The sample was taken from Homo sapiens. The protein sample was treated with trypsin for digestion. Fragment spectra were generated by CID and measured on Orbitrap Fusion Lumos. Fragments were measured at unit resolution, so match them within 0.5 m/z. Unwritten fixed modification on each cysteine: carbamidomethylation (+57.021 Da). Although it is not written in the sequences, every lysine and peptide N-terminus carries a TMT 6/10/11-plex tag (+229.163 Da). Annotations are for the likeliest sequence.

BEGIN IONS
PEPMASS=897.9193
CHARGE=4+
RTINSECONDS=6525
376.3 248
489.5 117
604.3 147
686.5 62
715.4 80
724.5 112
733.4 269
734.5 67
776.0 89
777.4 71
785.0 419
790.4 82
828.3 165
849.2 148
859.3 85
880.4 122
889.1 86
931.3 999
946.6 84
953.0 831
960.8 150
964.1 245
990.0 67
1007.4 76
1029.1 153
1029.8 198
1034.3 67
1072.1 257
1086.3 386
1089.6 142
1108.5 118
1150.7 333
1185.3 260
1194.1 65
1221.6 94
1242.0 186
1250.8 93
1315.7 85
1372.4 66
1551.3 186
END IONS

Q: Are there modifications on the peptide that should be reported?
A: Yes. To report: phosphorylation on T6.

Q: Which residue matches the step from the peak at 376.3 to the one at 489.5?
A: The gap amounts to 113.2; the matching residue is leucine or isoleucine (L/I) at residue mass 113.1.

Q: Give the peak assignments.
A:
- y1, 376.3
- y2, 489.5
- y3, 604.3
- y4-H2O, 715.4
- b4-H2O, 724.5
- y4, 733.4
- y4 13C, 734.5
- b11^2, 777.4
- y6 or y14^2, 960.8
- b14^2, 964.1
- b15^2, 1029.8
- b16^2, 1086.3
- y7, 1089.6
- b17^2, 1150.7
- b18-H2O^2, 1185.3
- b18^2, 1194.1
- b8-NH3, 1221.6
- b19-H2O^2 or b19-NH3^2, 1242.0
- b19^2, 1250.8
- b21^2, 1372.4

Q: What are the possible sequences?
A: {"QVERAT(+79.97)EDGEEDEEMIESIENLEDLK": "85%", "QVERATEDGEEDEEMIES(+79.97)IENLEDLK": "15%"}

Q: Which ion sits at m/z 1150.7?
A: m/z 1150.7 is due to b17^2, that is, the first 17 residues (QVERATEDGEEDEEMIE), charge 2+.